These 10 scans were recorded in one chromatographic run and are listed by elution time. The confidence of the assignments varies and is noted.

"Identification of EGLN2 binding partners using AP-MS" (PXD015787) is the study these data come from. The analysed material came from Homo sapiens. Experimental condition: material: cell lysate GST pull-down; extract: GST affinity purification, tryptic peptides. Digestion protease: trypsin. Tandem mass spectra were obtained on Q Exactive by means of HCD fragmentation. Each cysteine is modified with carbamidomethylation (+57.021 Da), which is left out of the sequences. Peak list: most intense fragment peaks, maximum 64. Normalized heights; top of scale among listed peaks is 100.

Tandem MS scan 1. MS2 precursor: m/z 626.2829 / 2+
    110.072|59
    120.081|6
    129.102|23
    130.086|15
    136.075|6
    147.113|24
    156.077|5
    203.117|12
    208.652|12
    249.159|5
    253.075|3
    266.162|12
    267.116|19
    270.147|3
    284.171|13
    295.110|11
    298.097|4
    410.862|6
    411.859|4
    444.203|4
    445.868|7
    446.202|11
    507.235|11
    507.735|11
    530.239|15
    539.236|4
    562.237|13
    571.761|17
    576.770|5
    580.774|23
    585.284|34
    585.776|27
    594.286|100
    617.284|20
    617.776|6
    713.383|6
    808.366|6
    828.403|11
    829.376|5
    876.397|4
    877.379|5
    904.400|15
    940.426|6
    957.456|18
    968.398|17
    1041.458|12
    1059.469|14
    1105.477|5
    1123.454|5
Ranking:
1) M(+15.99)FEDRLCHK (firm, 99%)
Interpreted peaks: precursor-CH4SO 2+ = 594.29 | Imm-H = 110.07 | y_1 = 147.11 | y_1-H2O = 129.10 | precursor-H2O 2+ = 617.28 | a_2 = 267.12 | y_7 = 957.46 | b_7 = 968.40 | y_1-NH3 = 130.09 | b_7-CH4SO = 904.40 | y_2 = 284.17 | b_8-CH4SO = 1041.46 | y_2-H2O = 266.16 | y_6 = 828.40 | b_2 = 295.11 | precursor-NH3 2+ = 617.78 | y_7-NH3 = 940.43 | y_5 = 713.38 | Imm-F = 120.08 | b_6 = 808.37 | y_3 = 444.20

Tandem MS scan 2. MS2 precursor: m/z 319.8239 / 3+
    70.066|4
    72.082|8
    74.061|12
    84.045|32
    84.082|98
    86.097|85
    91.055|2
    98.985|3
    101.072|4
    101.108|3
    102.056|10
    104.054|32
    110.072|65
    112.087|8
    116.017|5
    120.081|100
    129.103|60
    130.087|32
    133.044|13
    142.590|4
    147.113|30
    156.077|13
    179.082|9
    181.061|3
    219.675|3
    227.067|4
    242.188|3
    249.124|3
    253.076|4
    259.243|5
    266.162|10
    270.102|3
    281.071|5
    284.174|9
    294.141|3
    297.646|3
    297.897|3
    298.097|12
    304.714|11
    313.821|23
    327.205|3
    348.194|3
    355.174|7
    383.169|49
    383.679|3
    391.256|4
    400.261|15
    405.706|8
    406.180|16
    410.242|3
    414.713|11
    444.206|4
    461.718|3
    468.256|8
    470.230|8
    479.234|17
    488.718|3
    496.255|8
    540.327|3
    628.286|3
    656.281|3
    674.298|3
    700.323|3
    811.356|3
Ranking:
1) EREVCHK (good, 90%)
Interpreted peaks: Imm-K-NH3 = 84.08 | Imm-H = 110.07 | y_1-H2O = 129.10 | y_1-NH3 = 130.09 | Imm-E-H2O = 84.05 | y_1 = 147.11 | precursor-H2O 3+ = 313.82 | precursor 2+ = 479.23 | b_6 2+ = 406.18 | Imm-C(cam) = 133.04 | y_1 2+ = 74.06 | y_6 2+ = 414.71 | a_1 = 102.06 | y_2-H2O = 266.16 | y_2 = 284.17 | Imm-V = 72.08 | Imm-R-NH3 = 112.09 | b_4-H2O = 496.26 | y_6-H2O 2+ = 405.71 | y_3 = 444.21 | y_2 2+ = 142.59 | Imm-K = 101.11 | b_5 = 674.30 | b_6 = 811.36 | b_5-H2O = 656.28 | b_4-NH3 2+ = 249.12

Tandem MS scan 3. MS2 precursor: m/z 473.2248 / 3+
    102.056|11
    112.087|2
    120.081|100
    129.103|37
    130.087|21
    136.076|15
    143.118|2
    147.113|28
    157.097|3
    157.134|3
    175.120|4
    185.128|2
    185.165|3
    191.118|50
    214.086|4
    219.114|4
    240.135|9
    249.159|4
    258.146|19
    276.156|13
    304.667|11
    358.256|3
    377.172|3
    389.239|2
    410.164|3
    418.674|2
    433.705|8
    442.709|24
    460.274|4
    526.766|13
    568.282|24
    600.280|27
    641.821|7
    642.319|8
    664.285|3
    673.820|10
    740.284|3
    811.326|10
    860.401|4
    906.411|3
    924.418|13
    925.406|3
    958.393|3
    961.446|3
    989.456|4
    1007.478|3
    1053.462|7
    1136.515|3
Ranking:
1) AFM(+15.99)CRFEALEK (firm, 99%)
Interpreted peaks: Imm-F = 120.08 | a_2 = 191.12 | y_1-H2O = 129.10 | y_1 = 147.11 | y_9 2+ = 600.28 | y_9-CH4SO 2+ = 568.28 | y_1-NH3 = 130.09 | y_2-H2O = 258.15 | y_8 2+ = 526.77 | y_2 = 276.16 | Imm-E = 102.06 | y_10 2+ = 673.82 | y_10-CH4SO 2+ M+1 = 642.32 | y_10-CH4SO 2+ = 641.82 | b_2 = 219.11 | y_4 = 460.27 | internal AL-CO = 157.13 | b_7 = 958.39 | internal AL = 185.13 | y_3 = 389.24 | Imm-R-NH3 = 112.09

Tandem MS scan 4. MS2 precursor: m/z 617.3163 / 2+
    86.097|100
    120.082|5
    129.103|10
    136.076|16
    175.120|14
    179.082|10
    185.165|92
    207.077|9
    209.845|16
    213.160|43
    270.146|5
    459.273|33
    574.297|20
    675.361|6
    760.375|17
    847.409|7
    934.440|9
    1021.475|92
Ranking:
1) IVSSSWDGNLR (firm, 99%)
Interpreted peaks: Imm-L/I = 86.10 | y_9 = 1021.48 | a_2 = 185.17 | b_2 = 213.16 | y_4 = 459.27 | y_5 = 574.30 | y_6 = 760.38 | y_1 = 175.12 | y_8 = 934.44 | y_7 = 847.41

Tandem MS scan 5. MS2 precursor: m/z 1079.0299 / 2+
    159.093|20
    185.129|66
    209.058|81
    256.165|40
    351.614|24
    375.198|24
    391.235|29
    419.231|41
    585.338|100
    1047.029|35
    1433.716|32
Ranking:
1) IAAYLQSDQFCKM(+15.99)PINNK (good, 90%)
Interpreted peaks: y_5 = 585.34 | b_2 = 185.13 | b_4 = 419.23 | b_3 = 256.17 | precursor-CH4SO 2+ = 1047.03 | a_4 = 391.24 | y_3 = 375.20

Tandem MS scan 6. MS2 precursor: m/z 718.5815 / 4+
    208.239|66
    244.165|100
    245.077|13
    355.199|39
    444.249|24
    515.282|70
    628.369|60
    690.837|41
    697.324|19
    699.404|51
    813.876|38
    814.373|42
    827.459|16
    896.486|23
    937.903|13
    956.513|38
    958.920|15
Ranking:
1) EEKKAAAPAPEEEMDECEQALAAEPK (good, 90%)
Interpreted peaks: y_2 = 244.17 | b_4 = 515.28 | y_6 = 628.37 | y_7 = 699.40 | b_15 2+ M+1 = 814.37 | b_13 2+ = 690.84 | y_3-H2O = 355.20 | b_15 2+ = 813.88 | y_9 = 956.51 | y_4 = 444.25 | b_9 = 896.49 | y_8 = 827.46 | internal DE = 245.08

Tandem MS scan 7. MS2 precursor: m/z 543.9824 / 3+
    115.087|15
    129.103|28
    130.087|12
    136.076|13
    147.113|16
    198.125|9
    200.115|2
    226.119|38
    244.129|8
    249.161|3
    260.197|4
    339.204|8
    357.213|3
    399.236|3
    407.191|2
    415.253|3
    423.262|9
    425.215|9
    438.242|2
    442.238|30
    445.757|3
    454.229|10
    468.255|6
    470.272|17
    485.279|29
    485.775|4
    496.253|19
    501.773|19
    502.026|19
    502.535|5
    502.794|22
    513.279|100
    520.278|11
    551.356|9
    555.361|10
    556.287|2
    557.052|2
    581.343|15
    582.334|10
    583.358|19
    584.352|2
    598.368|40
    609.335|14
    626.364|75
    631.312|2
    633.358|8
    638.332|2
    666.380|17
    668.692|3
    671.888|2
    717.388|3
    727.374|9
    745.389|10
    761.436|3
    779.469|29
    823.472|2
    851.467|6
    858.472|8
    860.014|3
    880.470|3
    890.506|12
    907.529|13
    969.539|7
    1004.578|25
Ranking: no reliable match

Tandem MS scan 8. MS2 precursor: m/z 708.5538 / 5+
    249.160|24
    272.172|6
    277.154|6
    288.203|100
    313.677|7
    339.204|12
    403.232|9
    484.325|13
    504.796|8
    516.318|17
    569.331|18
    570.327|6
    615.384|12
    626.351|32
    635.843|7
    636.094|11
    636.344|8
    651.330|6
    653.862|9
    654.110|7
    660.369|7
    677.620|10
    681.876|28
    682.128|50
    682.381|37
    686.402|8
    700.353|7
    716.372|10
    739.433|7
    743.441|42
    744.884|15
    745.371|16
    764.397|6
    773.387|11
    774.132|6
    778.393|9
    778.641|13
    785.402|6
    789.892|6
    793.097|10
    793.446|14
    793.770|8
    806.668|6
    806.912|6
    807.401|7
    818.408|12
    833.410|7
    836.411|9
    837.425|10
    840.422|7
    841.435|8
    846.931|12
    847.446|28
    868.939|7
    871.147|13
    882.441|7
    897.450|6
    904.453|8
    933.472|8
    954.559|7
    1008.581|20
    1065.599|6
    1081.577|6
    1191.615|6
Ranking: none found

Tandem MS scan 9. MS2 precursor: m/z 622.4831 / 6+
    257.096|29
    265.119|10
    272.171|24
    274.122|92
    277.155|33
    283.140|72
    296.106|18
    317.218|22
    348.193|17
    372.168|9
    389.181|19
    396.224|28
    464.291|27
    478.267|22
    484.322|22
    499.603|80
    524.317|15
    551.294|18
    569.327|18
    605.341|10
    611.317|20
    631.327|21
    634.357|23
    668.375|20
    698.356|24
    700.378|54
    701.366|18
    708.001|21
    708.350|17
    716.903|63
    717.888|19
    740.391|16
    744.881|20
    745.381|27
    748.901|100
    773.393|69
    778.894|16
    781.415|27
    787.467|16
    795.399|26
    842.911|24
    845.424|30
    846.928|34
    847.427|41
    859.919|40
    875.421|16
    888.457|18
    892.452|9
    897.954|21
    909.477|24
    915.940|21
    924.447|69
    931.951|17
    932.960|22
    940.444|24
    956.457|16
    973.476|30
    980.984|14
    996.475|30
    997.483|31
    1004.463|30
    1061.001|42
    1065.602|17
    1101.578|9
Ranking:
1) LCYSSDHEKLKPQYLEELPGQLKQFSM(+15.99)FLGK (good, 90%)
Interpreted peaks: y_13 2+ = 748.90 | b_2 = 274.12 | y_13 3+ = 499.60 | internal PGQ = 283.14 | y_13-CH4SO 2+ = 716.90 | y_12 2+ = 700.38 | b_17 2+ = 1061.00 | b_16 2+ = 996.48 | y_7 = 845.42 | y_8 = 973.48 | internal LPGQ = 396.22 | y_4 = 464.29 | y_6 = 698.36 | y_6-CH4SO = 634.36 | y_3 = 317.22 | y_5 = 611.32 | y_12-CH4SO 2+ = 668.38 | internal PQY = 389.18 | y_9 2+ = 551.29 | b_15 2+ = 931.95 | y_13-NH3 2+ = 740.39 | b_14 2+ = 875.42 | y_8-NH3 = 956.46 | internal PGQLK = 524.32 | y_9 = 1101.58

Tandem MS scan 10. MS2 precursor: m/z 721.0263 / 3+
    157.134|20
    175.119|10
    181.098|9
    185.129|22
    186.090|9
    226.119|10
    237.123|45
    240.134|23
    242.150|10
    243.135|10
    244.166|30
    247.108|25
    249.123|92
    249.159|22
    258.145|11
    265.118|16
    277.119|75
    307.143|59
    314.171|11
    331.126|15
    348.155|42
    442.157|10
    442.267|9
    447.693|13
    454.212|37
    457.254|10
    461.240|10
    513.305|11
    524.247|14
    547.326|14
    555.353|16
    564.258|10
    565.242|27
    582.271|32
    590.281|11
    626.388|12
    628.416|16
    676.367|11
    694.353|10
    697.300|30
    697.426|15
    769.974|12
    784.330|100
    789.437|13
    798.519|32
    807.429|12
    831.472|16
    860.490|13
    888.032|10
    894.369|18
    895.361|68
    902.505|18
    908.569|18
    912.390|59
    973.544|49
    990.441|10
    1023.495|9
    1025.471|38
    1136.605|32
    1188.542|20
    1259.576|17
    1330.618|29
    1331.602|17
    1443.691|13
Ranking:
1) FEALEKIAAYLQSDQFCK (firm, 99%)
Interpreted peaks: y_6 = 784.33 | a_2 = 249.12 | b_2 = 277.12 | y_7-NH3 = 895.36 | y_2 = 307.14 | y_7 = 912.39 | b_9 = 973.54 | b_3 = 348.16 | y_8 = 1025.47 | y_3 = 454.21 | b_10 = 1136.61 | y_4 = 582.27 | y_5 = 697.30 | y_11 = 1330.62 | y_4-NH3 = 565.24 | internal EK-H2O = 240.13 | internal AL = 185.13 | internal AL-CO = 157.13 | y_9 = 1188.54 | b_8 = 902.51 | y_7-H2O = 894.37 | y_10 = 1259.58 | b_7 = 831.47 | internal QSD = 331.13 | y_12 = 1443.69 | y_7-H2O 2+ = 447.69 | b_5 = 590.28 | internal EK = 258.15 | internal EAL = 314.17 | b_4 = 461.24 | y_4-H2O = 564.26 | internal LE = 243.14 | internal LQ = 242.15 | internal ALEK = 442.27